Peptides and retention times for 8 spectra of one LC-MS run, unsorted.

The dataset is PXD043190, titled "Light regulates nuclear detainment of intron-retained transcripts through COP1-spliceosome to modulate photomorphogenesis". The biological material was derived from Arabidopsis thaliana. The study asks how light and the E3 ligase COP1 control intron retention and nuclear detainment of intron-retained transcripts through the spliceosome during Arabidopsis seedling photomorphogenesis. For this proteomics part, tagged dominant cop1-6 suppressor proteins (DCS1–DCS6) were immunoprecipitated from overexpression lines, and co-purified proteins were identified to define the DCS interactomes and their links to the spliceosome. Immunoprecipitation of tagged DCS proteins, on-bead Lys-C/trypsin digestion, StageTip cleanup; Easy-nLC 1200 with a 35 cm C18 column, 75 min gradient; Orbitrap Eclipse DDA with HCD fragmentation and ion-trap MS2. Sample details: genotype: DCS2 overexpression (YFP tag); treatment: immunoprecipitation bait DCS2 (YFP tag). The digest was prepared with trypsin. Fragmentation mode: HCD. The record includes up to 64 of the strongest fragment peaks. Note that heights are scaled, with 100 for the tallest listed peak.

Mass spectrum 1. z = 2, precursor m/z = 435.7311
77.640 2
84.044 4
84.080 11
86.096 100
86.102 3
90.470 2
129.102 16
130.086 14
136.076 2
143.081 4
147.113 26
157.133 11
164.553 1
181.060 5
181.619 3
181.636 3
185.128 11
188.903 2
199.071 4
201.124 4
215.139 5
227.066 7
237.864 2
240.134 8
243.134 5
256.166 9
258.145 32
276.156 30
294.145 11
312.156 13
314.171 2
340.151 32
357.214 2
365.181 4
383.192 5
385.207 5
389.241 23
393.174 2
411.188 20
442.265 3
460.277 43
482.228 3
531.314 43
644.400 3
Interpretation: [-17.0265]-QDLADVVK (95%)
Ions assigned:
y1 147.113
y4 460.277
y5 531.314
y6 644.400
b2 227.066
b3 340.151
b4 411.188
y1-H2O 129.102
y1-NH3 130.086
y4-H2O 442.265
b4-H2O 393.174
a1 84.044
a2 199.071
a3 312.156
a4 383.192
LA-CO internal 157.133
LA internal 185.128
DVV internal 314.171
ADVV internal 385.207
imm. K-NH3 84.080
imm. L/I 86.096
Retention time: 39.1 min

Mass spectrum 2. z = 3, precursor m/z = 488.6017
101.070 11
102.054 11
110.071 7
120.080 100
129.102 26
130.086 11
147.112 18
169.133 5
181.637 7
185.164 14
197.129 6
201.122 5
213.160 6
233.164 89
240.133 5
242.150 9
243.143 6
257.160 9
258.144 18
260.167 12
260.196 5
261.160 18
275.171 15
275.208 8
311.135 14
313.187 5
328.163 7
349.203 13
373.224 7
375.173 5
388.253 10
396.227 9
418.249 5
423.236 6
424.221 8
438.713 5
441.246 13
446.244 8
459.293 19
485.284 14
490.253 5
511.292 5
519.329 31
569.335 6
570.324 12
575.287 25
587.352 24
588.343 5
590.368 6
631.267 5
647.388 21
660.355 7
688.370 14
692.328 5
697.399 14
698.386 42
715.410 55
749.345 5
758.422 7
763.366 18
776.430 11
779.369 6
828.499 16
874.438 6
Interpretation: KAM[+15.9949]VELEGAPFKK (99%)
Ions assigned:
y1 147.112
y2 275.208
y4 519.329
y4²⁺ 260.167
y5 590.368
y6 647.388
y7 776.430
b4 446.244
b5 575.287
b6 688.370
b8 874.438
y1-H2O 129.102
y1-NH3 130.086
y7-H2O 758.422
b5-CH4SO 511.292
a4 418.249
PFK internal 373.224
imm. E 102.054
imm. F 120.080
Retention time: 36.3 min

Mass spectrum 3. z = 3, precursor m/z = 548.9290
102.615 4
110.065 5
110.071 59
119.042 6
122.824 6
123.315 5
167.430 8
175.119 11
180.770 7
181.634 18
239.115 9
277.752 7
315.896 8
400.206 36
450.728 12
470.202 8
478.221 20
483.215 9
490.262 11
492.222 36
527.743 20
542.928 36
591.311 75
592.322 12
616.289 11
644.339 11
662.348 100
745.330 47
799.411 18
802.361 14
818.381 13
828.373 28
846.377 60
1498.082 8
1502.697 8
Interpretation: MRQEAETHATEVSR (99%)
Ions assigned:
y1 175.119
y4 490.262
y5 591.311
y6 662.348
y7 799.411
y7²⁺ 400.206
y8²⁺ 450.728
b5 616.289
b6 745.330
b7 846.377
b8²⁺ 492.222
b9²⁺ 527.743
y6-H2O 644.339
b7-H2O 828.373
b8-H2O²⁺ 483.215
a7 818.381
prec-H2O³⁺ 542.928
TH internal 239.115
imm. H 110.071
Retention time: 16.2 min

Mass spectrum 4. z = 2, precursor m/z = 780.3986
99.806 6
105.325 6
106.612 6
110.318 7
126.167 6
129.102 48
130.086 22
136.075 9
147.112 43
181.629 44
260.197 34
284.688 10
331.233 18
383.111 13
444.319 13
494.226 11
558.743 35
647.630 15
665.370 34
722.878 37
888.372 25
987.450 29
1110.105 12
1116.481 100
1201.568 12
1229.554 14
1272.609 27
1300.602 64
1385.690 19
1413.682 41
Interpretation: DDATREEAVELALK (99%)
Ions assigned:
y1 147.112
y2 260.197
y3 331.233
y4 444.319
y12²⁺ 665.370
y13²⁺ 722.878
b8 888.372
b9 987.450
b9²⁺ 494.226
b10 1116.481
b10²⁺ 558.743
b11 1229.554
b12 1300.602
b13 1413.682
y1-H2O 129.102
y1-NH3 130.086
a11 1201.568
a12 1272.609
a13 1385.690
Retention time: 64.7 min

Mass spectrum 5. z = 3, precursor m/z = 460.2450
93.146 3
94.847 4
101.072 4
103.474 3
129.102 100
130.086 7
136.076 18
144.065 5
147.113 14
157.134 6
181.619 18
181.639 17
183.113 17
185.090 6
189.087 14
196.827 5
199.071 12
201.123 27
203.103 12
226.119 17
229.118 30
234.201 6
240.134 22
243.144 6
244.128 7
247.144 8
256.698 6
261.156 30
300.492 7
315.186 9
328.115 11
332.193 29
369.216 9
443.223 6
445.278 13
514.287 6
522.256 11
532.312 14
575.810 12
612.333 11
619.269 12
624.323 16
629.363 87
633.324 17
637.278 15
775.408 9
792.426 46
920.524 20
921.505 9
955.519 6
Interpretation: IDTEKYPSLANK (85%); else IDTEKYPSIANK (15%)
The sequence fits with Ile and with Leu.
Ions assigned, taking the likeliest candidate:
y1 147.113
y2 261.156
y3 332.193
y4 445.278
y5 532.312
y6 629.363
y6²⁺ 315.186
y7 792.426
y8 920.524
y10²⁺ 575.810
y11²⁺ 633.324
b2 229.118
y1-H2O 129.102
y1-NH3 130.086
y2-H2O 243.144
y2-NH3 244.128
y6-NH3 612.333
y11-H2O²⁺ 624.323
a2 201.123
PSLA internal 369.216
TEKY internal 522.256
imm. Y 136.076
Retention time: 37.9 min

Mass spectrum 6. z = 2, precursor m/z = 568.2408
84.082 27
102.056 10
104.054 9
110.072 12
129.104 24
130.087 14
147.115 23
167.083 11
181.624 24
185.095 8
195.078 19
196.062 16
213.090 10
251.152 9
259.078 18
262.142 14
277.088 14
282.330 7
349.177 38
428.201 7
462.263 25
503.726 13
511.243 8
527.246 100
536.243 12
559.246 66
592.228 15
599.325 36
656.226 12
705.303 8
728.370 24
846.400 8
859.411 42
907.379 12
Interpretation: EM[+15.9949]MEHLSDK (99%)
Ions assigned:
y1 147.115
y2 262.142
y3 349.177
y4 462.263
y5 599.325
y6 728.370
y7 859.411
y8²⁺ 503.726
b2 277.088
y1-H2O 129.104
y1-NH3 130.087
b2-CH4SO 213.090
b2-H2O 259.078
b5-H2O 656.226
a1 102.056
prec-H2O²⁺ 559.246
HL internal 251.152
MEHL internal 511.243
imm. K-NH3 84.082
imm. M 104.054
imm. H 110.072
Retention time: 20.4 min

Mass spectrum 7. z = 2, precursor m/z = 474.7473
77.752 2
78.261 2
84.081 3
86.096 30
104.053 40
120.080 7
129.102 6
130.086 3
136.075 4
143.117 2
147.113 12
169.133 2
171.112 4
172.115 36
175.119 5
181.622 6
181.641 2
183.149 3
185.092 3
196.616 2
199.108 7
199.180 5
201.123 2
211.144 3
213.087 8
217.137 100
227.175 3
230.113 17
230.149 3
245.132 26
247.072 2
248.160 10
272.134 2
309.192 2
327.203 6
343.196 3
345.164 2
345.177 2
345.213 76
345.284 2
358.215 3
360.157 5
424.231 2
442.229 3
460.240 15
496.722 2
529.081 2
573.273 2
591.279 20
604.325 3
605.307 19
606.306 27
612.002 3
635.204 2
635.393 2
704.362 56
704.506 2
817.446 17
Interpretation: MLLMDPTK (99%)
Ions assigned:
y1 147.113
y2 248.160
y3 345.213
y4 460.240
y5 591.279
y6 704.362
y7 817.446
b2 245.132
b3 358.215
y1-H2O 129.102
y1-NH3 130.086
y2-H2O 230.149
y3-H2O 327.203
y4-H2O 442.229
y5-H2O 573.273
a2 217.137
PT-CO internal 171.112
DP-CO internal 185.092
PT internal 199.108
LL-CO internal 199.180
DP internal 213.087
LL internal 227.175
LMD internal 360.157
imm. K-NH3 84.081
imm. L/I 86.096
imm. M 104.053
Retention time: 59.9 min

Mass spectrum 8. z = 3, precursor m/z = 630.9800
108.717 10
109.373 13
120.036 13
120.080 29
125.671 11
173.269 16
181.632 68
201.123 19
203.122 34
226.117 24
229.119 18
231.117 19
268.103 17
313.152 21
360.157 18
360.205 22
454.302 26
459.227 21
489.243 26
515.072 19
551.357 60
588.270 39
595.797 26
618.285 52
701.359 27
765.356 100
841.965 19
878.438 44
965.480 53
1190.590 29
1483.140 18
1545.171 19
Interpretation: MVEVEIPQSLFEEQGR (99%)
Ions assigned:
y3 360.205
y4 489.243
y5 618.285
y6 765.356
y7 878.438
y8 965.480
y10 1190.590
y10²⁺ 595.797
b2 231.117
b3 360.157
b4 459.227
b5 588.270
b6 701.359
a2 203.122
SL internal 201.123
VE internal 229.119
PQS internal 313.152
imm. F 120.080
Retention time: 102.1 min